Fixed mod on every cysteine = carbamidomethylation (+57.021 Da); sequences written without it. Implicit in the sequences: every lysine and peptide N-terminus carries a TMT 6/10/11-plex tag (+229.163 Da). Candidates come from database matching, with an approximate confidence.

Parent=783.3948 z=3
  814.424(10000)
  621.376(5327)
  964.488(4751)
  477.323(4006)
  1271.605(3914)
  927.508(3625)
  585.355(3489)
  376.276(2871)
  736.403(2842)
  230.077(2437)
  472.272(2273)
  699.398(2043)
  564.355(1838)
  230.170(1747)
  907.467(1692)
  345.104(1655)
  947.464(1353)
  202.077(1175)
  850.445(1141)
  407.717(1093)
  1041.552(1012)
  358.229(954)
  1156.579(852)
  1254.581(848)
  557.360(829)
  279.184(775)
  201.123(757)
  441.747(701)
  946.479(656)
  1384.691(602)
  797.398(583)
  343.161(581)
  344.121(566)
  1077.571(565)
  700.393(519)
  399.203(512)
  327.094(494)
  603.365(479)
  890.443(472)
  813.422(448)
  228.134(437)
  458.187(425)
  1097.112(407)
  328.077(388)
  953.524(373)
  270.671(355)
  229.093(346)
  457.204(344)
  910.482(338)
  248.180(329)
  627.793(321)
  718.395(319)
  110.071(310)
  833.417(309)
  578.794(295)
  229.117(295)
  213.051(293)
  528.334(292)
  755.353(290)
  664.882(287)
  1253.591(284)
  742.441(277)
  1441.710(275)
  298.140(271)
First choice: QNINDINDDLGGNDGSTK
Chance of being right: 99%
Elemental formula: C90[13C]8H160N26[15N]2O38; Theoretical neutral mass: 2347.1657 Da; Intensity explained: 87%; Cleavages seen: 17 of 17; Source protein: Uncharacterized protein (EU348_02320, A0A411DIA5); Protein positions: 197-214
Peak labels:
ion	m/z
y1	376.276
y2	477.323
y3	564.355
y4	621.376
y5	736.403
y6	850.445
y7	907.467
y8	964.488
y9	1077.571
b1	358.229
b2	472.272
b3	585.355
b4	699.398
b5	814.424
b6	927.508
b7	1041.552
b8	1156.579
b9	1271.605
b10	1384.691
b11	1441.710
y4-H2O	603.365
y5-H2O	718.395
y6-NH3	833.417
y7-NH3	890.443
y8-H2O	946.479
y8-NH3	947.464
b5-NH3	797.398
b6-NH3	910.482
b9-H2O	1253.591
b9-NH3	1254.581
a3	557.360
DI-CO internal	201.123
NI internal	228.134
GGN internal	229.093
DI internal	229.117
ND internal	230.077
IND internal	343.161
GGND internal	344.121
NDD internal	345.104
NIND internal	457.204
DIND internal	458.187
intact tag	230.170

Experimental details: The sample comes from Chryseobacterium sp. P567. Conditions of this sample: strain: WX1; material: cells; time: 24 h; medium: doxycycline degradation medium. Digestion enzyme: trypsin. Spectra were recorded on Orbitrap Exploris 480 using HCD fragmentation.